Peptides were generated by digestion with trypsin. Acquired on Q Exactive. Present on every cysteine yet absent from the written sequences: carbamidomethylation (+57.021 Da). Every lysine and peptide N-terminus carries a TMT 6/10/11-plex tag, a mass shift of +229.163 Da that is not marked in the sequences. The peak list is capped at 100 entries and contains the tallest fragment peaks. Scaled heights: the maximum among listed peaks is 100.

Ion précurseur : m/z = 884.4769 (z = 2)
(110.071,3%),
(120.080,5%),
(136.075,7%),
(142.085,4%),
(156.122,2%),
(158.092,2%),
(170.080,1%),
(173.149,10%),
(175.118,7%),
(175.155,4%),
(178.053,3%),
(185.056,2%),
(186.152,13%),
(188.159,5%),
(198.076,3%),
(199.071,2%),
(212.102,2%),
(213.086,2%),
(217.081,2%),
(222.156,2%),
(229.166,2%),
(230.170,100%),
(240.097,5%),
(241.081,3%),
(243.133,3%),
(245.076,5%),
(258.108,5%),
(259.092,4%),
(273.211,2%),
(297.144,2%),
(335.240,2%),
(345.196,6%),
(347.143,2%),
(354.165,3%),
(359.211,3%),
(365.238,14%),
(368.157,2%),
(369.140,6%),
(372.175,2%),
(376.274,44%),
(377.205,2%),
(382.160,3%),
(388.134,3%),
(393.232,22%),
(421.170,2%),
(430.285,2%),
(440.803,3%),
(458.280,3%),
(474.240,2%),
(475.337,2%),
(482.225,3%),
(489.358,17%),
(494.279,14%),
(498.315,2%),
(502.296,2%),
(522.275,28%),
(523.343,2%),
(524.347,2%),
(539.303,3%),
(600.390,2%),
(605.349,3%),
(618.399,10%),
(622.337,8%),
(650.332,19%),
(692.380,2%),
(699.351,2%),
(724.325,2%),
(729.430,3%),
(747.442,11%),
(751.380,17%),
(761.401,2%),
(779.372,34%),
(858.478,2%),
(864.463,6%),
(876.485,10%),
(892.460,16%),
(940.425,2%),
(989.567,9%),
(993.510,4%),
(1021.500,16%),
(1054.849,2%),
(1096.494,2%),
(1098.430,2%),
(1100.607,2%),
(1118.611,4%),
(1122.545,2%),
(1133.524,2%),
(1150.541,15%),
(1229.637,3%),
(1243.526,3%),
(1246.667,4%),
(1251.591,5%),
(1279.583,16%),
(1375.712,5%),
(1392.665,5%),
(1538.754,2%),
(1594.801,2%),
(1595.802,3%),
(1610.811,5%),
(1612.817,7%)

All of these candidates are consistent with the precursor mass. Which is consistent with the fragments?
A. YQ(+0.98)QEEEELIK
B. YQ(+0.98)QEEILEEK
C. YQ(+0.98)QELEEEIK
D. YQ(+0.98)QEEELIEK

Answer: C
Compare the matched b and y ions: 12 for A, 12 for B, 18 for C and 12 for D.

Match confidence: almost certain
Peak assignments:
136.075: immonium Y
230.170: whole tag
241.081: internal-EE-H2O
243.133: internal-EL
258.108: internal-Q(+0.98)Q
259.092: internal-EE
354.165: internal-ELE-H2O
365.238: a1
372.175: internal-ELE
376.274: y1
388.134: internal-EEE
393.232: b1
489.358: y2
494.279: a2
522.275: b2
600.390: y3-H2O
618.399: y3
622.337: a3
650.332: b3
729.430: y4-H2O
747.442: y4
751.380: a4
779.372: b4
858.478: y5-H2O
864.463: a5
876.485: y5
892.460: b5
989.567: y6
993.510: a6
1021.500: b6
1100.607: y7-H2O
1118.611: y7
1122.545: a7
1133.524: b7-NH3
1150.541: b7
1229.637: y8-NH3
1246.667: y8
1251.591: a8
1279.583: b8
1375.712: y9
1392.665: b9